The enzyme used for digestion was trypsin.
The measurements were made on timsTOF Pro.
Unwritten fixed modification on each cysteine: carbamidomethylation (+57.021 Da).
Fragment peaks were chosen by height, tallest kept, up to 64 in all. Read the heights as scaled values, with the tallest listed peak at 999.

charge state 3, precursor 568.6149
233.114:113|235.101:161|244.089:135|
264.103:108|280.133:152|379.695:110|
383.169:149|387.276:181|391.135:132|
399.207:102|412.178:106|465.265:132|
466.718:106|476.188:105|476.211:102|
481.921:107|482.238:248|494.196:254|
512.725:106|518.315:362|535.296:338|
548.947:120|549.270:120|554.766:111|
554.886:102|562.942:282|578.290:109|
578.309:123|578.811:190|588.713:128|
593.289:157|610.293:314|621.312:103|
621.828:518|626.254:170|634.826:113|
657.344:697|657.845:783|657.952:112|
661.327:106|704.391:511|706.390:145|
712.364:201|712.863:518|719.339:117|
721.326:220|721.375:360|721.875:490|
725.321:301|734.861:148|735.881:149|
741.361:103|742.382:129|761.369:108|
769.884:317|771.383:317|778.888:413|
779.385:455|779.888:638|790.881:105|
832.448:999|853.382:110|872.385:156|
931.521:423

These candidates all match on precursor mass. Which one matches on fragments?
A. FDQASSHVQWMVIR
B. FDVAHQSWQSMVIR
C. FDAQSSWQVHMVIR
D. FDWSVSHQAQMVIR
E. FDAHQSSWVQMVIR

A, i.e. FDQASSHVQWMVIR. b and y ions matched in the spectrum: 11 for A, 4 for B, 6 for C, 4 for D and 5 for E.

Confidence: almost certain
Fragment ions:
| m/z | ion |
|---|---|
| 383.169 | int(ASSH) |
| 387.276 | y3 |
| 518.315 | y4 |
| 562.942 | prec-NH3+++ |
| 578.309 | y9++ |
| 621.828 | y10++ |
| 657.344 | y11++ |
| 657.845 | y11++ isotope |
| 704.391 | y5 |
| 712.364 | y12-H2O++ |
| 712.863 | y12-NH3++ |
| 721.375 | y12++ |
| 721.875 | y12++ isotope |
| 769.884 | y13-H2O++ |
| 778.888 | y13++ |
| 779.385 | y13++ isotope |
| 779.888 | y13++ 2nd isotope |
| 832.448 | y6 |
| 872.385 | b8 |
| 931.521 | y7 |